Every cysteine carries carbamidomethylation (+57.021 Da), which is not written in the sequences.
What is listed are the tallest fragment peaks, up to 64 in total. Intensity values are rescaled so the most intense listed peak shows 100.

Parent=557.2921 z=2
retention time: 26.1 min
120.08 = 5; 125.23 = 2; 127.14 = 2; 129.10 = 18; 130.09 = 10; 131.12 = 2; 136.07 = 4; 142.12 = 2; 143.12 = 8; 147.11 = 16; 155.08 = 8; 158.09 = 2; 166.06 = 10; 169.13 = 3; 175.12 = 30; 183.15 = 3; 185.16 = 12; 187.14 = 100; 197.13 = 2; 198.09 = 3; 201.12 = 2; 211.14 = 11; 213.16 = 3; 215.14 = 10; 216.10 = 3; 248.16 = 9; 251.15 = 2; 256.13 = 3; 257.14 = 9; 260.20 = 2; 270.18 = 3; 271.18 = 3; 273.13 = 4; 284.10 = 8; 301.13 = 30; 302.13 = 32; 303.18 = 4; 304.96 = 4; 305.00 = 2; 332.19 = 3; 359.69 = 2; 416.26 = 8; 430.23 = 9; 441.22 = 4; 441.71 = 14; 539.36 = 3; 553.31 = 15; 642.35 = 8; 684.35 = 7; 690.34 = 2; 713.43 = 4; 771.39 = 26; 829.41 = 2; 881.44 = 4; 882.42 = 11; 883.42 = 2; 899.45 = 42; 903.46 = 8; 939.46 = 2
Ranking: {"TIQSMHLQR": "99%"}
Mods: none
Formula: C46H80N16O14S
Monoisotopic mass: 1112.5761 Da
Intensity explained: 53%
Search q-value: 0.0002
Order not fixed by the main ion series: T1-I2
Fragment matches:
120.08 = 5 n/a; 125.23 = 2 n/a; 127.14 = 2 n/a; 129.10 = 18 n/a; 130.09 = 10 n/a; 131.12 = 2 n/a; 136.07 = 4 n/a; 142.12 = 2 n/a; 143.12 = 8 n/a; 147.11 = 16 n/a; 155.08 = 8 n/a; 158.09 = 2 y1-NH3; 166.06 = 10 n/a; 169.13 = 3 n/a; 175.12 = 30 y1; 183.15 = 3 n/a; 185.16 = 12 n/a; 187.14 = 100 a2; 197.13 = 2 b2-H2O; 198.09 = 3 internal QS-H2O; 201.12 = 2 n/a; 211.14 = 11 n/a; 213.16 = 3 n/a; 215.14 = 10 b2; 216.10 = 3 internal QS; 248.16 = 9 n/a; 251.15 = 2 internal HL; 256.13 = 3 n/a; 257.14 = 9 n/a; 260.20 = 2 n/a; 270.18 = 3 n/a; 271.18 = 3 n/a; 273.13 = 4 n/a; 284.10 = 8 n/a; 301.13 = 30 n/a; 302.13 = 32 n/a; 303.18 = 4 y2; 304.96 = 4 n/a; 305.00 = 2 n/a; 332.19 = 3 n/a; 359.69 = 2 n/a; 416.26 = 8 y3; 430.23 = 9 b4; 441.22 = 4 y7-H2O++; 441.71 = 14 y7-NH3++; 539.36 = 3 n/a; 553.31 = 15 y4; 642.35 = 8 n/a; 684.35 = 7 y5; 690.34 = 2 n/a; 713.43 = 4 n/a; 771.39 = 26 y6; 829.41 = 2 n/a; 881.44 = 4 y7-H2O; 882.42 = 11 y7-NH3; 883.42 = 2 n/a; 899.45 = 42 y7; 903.46 = 8 n/a; 939.46 = 2 b8

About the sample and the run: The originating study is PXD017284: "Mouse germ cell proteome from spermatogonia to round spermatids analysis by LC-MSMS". The biological source of the sample is Mus musculus. Recorded for this sample: material: male germ cells; fraction: fraction 4. Digestion of the proteins employed trypsin. The mass spectrometer used was Q Exactive HF, with HCD as the fragmentation method.